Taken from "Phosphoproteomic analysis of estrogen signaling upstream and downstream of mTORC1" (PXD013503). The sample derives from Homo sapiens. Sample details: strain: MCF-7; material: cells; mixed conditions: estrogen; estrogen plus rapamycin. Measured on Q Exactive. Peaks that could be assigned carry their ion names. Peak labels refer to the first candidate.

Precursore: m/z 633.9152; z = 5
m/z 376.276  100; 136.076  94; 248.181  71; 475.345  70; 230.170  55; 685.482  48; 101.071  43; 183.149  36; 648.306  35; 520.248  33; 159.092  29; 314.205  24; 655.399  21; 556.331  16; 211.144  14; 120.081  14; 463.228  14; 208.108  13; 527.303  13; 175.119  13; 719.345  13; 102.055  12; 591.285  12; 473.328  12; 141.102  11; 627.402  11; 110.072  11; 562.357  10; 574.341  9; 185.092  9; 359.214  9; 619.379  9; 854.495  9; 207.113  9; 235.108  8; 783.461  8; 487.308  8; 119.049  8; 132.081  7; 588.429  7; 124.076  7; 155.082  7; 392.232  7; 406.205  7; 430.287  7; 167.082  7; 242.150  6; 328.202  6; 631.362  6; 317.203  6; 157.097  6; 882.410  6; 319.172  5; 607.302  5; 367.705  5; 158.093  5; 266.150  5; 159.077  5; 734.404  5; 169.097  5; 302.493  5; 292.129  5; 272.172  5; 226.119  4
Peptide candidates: no reliable match